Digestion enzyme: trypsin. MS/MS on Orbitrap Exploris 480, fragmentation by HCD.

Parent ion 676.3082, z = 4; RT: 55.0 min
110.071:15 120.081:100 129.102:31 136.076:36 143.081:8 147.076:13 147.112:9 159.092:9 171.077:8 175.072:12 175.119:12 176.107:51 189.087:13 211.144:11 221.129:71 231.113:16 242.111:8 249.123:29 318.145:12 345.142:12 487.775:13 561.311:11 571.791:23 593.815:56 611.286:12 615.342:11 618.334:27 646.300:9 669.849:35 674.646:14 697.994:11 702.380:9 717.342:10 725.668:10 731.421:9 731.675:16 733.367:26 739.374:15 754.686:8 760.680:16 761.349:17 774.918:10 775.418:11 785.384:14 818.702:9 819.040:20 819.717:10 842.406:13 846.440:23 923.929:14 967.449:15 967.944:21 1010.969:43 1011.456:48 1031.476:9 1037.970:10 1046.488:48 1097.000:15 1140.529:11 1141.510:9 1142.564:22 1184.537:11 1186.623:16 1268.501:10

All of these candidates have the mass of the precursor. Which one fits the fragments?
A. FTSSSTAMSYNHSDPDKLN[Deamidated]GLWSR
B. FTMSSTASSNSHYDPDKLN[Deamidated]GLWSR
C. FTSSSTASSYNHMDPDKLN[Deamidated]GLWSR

C, FTSSSTASSYNHMDPDKLN[Deamidated]GLWSR. b and y ions matched in the spectrum: 17 for A, 10 for B and 21 for C.

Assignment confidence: confident
Annotation: y1 175.12, y4 561.31, y5 618.33, y6 733.37, y7 846.44, y8^2 487.78, y10 1186.62, y10^2 593.82, y13^2 785.38, y14^2 842.41, y15^2 923.93, y16^2 967.45, y17^2 1010.97, y18^2 1046.49, y18^3 697.99, y19^2 1097.00, y19^3 731.68, y20^2 1140.53, y20^3 760.68, y22^3 818.70, b2 249.12, y18-17^2 1037.97, b2-18 231.11, b3-18 318.15, a2 221.13, internal-SS-28 147.08, internal-TS-18 171.08, internal-SS 175.07, internal-TS 189.09, immonium H 110.07, immonium F 120.08, immonium Y 136.08, immonium W 159.09, y22^3+i 819.04, y16^2+i 967.94